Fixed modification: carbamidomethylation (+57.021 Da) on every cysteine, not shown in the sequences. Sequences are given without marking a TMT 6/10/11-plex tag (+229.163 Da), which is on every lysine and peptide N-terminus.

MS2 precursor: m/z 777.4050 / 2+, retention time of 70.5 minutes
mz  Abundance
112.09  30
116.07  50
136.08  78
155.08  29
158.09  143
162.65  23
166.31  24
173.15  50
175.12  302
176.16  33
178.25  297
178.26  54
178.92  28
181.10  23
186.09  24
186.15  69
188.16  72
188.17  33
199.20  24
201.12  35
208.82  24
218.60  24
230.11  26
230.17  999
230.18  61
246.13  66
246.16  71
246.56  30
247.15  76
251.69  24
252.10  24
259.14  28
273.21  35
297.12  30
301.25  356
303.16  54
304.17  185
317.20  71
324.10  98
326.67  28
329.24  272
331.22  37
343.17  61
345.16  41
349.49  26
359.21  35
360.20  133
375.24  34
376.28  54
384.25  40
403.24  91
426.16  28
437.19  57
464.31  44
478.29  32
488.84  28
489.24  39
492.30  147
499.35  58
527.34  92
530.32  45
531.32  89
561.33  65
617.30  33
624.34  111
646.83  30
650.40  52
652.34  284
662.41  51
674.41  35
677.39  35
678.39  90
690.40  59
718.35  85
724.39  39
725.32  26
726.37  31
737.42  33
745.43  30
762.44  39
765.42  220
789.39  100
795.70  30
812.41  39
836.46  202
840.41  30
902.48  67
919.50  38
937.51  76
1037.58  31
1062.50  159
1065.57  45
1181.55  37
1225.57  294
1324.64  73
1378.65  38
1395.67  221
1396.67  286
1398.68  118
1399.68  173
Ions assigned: 112.09 is immonium R-NH3 | 136.08 is immonium Y | 158.09 is y1-NH3 | 175.12 is y1 | 230.17 is tag ion | 246.16 is y2 | 301.25 is a1 | 329.24 is b1 | 343.17 is y3-NH3 | 345.16 is internal CLA | 360.20 is y3 | 437.19 is internal YCL | 464.31 is a2 | 489.24 is y4 | 492.30 is b2 | 617.30 is y5 | 624.34 is a3 | 652.34 is b3 | 718.35 is y6 | 737.42 is a4 | 765.42 is b4 | 789.39 is y7 | 836.46 is b5 | 902.48 is y8 | 919.50 is b6-H2O | 937.51 is b6 | 1037.58 is a7 | 1062.50 is y9 | 1065.57 is b7 | 1225.57 is y10
Candidates, best first:
#1 VYCLATQENAR (confidence 0.99)
Modifications: only the fixed ones | Error: +5.4 ppm | Matched intensity: 53% | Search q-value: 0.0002 | Source protein: Amidohydrolase (Dhaf_2941, B8FYP1) | Species: Desulfitobacterium hafniense | Observed mass: 1552.795 Da

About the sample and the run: Sample: Desulfitobacterium hafniense DCB-2. Conditions of this sample: strain: DCB-2; material: cells; extract: OFF-Gel peptide fraction; fraction: 07. The digest was prepared with trypsin. Measured on Orbitrap Fusion Lumos (HCD).